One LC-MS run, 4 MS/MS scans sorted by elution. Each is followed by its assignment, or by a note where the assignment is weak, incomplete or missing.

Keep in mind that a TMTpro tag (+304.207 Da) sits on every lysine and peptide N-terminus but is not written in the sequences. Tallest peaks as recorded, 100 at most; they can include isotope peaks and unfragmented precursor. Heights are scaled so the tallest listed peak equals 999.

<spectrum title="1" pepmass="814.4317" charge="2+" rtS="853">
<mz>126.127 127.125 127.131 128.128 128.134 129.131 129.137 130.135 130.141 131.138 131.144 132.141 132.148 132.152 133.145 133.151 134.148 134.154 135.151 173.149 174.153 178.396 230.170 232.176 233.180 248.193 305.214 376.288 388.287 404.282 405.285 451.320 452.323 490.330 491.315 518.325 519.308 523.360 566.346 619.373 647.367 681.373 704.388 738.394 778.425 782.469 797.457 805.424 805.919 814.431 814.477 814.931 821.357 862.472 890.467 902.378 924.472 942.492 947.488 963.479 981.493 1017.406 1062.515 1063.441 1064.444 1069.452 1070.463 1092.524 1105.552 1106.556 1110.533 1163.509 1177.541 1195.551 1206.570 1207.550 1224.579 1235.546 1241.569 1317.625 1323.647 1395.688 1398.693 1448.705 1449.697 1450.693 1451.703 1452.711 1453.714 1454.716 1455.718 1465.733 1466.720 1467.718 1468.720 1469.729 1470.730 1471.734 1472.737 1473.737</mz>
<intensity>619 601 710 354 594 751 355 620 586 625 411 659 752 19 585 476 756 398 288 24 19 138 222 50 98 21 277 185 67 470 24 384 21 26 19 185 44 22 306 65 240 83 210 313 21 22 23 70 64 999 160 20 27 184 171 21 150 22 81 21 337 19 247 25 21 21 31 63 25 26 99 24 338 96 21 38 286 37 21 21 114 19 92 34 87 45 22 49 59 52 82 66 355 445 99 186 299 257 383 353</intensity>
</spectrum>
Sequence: VNQ[Deamidated]GWGDDK
Match probability: 98%
Residues the ladder does not order: none
What each peak is: 814.431 precursor²⁺ | 134.148 tag reporter | 132.148 tag reporter | 129.131 tag reporter | 127.131 tag reporter | 132.141 tag reporter | 131.138 tag reporter | 130.135 tag reporter | 126.127 tag reporter | 127.125 tag reporter | 128.134 tag reporter | 130.141 tag reporter | 133.145 tag reporter | 133.151 tag reporter | 404.282 b1 | 131.144 tag reporter | 134.154 tag reporter | 451.320 y1 | 129.137 tag reporter | 128.128 tag reporter | 1177.541 b8 | 981.493 y6 | 738.394 y4 | 566.346 y2 | 135.151 tag reporter | 1224.579 y8 | 305.214 cleaved tag | 1062.515 b7 | 647.367 b3 | 704.388 b4 | 376.288 a1 | 518.325 b2 | 862.472 a5 | 890.467 b5 | 924.472 y5 | 1110.533 y7 | 681.373 y3 | 947.488 b6 | 805.424 precursor-H2O²⁺ | 619.373 a3 | 805.919 precursor-H2O²⁺ 13C | 1092.524 y7-H2O | 1207.550 y8-NH3 | 490.330 a2 | 405.285 b1 13C | 1206.570 y8-H2O | 963.479 y6-H2O | 452.323 y1 13C | 814.931 precursor²⁺ 13C | 132.152 tag reporter

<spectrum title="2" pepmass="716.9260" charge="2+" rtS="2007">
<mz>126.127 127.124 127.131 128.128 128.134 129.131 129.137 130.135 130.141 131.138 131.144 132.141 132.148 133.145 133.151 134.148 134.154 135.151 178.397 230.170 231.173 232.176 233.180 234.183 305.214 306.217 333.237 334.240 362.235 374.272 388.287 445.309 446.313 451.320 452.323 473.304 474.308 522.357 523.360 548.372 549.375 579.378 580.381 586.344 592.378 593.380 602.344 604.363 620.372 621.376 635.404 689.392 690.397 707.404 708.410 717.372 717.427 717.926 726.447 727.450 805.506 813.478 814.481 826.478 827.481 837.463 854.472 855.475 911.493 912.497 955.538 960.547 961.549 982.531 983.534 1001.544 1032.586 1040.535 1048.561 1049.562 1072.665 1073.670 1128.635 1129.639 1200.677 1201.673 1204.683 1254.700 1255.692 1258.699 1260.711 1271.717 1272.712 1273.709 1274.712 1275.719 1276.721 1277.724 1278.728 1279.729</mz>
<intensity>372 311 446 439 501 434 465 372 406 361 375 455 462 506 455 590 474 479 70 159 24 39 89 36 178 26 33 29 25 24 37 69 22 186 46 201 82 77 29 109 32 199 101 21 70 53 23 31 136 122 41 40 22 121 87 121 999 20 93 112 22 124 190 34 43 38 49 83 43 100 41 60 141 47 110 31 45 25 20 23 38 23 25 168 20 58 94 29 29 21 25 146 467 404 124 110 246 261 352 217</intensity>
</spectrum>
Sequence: PAFSFGAK
Match probability: 99%
Residues the ladder does not order: P1-A2
What each peak is: 134.148 tag reporter | 133.145 tag reporter | 128.134 tag reporter | 135.151 tag reporter | 134.154 tag reporter | 129.137 tag reporter | 132.148 tag reporter | 133.151 tag reporter | 132.141 tag reporter | 127.131 tag reporter | 128.128 tag reporter | 129.131 tag reporter | 130.141 tag reporter | 131.144 tag reporter | 130.135 tag reporter | 126.127 tag reporter | 131.138 tag reporter | 127.124 tag reporter | 473.304 b2 | 579.378 y3 | 451.320 y1 | 305.214 cleaved tag | 620.372 b3 | 813.478 y5 | 707.404 b4 | 580.381 y3 13C | 726.447 y4 | 708.410 b4 13C | 474.308 b2 13C | 522.357 y2 | 592.378 a3 | 445.309 a2 | 960.547 y6 | 593.380 a3 13C | 854.472 b5 | 982.531 b7 | 452.323 y1 13C | 911.493 b6 | 689.392 b4-H2O | 826.478 a5 | 523.360 y2 13C | 306.217 cleaved tag 13C | 374.272 a1 | 446.313 a2 13C | 690.397 b4-H2O 13C

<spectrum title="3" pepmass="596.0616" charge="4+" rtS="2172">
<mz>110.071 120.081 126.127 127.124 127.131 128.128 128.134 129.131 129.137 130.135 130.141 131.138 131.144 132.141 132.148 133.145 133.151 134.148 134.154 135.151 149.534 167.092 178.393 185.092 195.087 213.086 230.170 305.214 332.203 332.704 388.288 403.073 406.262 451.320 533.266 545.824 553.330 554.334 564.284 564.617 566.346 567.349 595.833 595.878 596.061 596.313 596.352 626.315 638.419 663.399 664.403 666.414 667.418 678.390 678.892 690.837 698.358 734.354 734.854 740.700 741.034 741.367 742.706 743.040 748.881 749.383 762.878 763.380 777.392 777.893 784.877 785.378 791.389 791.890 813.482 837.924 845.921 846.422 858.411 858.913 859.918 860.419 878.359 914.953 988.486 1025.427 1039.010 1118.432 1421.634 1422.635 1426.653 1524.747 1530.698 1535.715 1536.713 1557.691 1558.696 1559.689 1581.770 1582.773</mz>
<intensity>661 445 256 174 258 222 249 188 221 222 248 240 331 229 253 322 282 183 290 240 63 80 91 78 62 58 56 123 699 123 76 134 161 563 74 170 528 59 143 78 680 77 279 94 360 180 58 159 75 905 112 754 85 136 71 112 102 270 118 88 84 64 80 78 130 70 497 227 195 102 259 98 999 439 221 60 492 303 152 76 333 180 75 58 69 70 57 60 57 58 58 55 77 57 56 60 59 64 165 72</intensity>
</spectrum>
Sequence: TFLFTSESVGEGHPDK, carrying a sodium ion in place of a proton (+21.982 Da) at an undetermined site
Match probability: 90%
What each peak is: 663.399 y3 | 666.414 b3 | 332.203 y3²⁺ | 566.346 y2 | 110.071 H immonium | 451.320 y1 | 553.330 b2 | 120.081 F immonium | 596.061 precursor⁴⁺ | 859.918 b13²⁺ | 131.144 tag reporter | 133.145 tag reporter | 134.154 tag reporter | 133.151 tag reporter | 734.354 y11²⁺ | 784.877 y12²⁺ | 127.131 tag reporter | 126.127 tag reporter | 132.148 tag reporter | 128.134 tag reporter | 130.141 tag reporter | 135.151 tag reporter | 131.138 tag reporter | 132.141 tag reporter | 128.128 tag reporter | 130.135 tag reporter | 129.137 tag reporter | 813.482 b4 | 129.131 tag reporter | 134.148 tag reporter | 860.419 b13²⁺ 13C | 596.313 precursor⁴⁺ 13C | 127.124 tag reporter | 1581.770 b12 | 406.262 b1 | 626.315 y9²⁺ | 858.411 y13²⁺ | 332.704 y3²⁺ 13C | 305.214 cleaved tag | 734.854 y11²⁺ 13C | 664.403 y3 13C | 690.837 y10²⁺ | 785.378 y12²⁺ 13C | 667.418 b3 13C | 167.092 internal GH-CO | 185.092 internal PD-CO | 567.349 y2 13C | 858.913 y13²⁺ 13C | 638.419 a3 | 533.266 y7²⁺ | 1582.773 b12 13C | 988.486 y15²⁺ | 195.087 internal GH | 554.334 b2 13C | 213.086 internal PD | 914.953 y14²⁺ | 1524.747 b11

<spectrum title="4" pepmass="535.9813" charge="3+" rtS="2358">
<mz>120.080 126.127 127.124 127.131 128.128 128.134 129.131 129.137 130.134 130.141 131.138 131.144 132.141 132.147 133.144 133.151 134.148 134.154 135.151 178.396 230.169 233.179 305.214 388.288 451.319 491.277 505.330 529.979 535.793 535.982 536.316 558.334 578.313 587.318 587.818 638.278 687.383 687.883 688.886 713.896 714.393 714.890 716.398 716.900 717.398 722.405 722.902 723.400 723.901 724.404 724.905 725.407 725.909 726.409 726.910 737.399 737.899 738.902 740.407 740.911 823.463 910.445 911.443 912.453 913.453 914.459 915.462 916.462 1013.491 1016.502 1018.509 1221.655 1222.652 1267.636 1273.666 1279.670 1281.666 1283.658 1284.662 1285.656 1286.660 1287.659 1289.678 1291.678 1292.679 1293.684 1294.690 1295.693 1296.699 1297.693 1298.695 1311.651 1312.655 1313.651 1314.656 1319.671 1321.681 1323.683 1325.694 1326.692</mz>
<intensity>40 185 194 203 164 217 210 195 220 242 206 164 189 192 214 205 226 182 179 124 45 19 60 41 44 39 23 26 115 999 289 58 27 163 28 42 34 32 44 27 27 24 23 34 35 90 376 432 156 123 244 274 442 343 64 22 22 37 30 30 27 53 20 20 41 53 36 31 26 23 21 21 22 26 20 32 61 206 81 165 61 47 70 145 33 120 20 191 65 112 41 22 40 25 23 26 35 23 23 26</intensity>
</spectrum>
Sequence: unknown

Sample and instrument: In terms of species, the sample is from Saccharomyces cerevisiae. Recorded for this sample: strain: W303; material: cells; genotype: wild type; medium: YEPD (yeast extract, peptone, glucose); method: TMT isobaric labelling. Proteins were subjected to digestion with trypsin. The spectra were recorded with HCD fragmentation.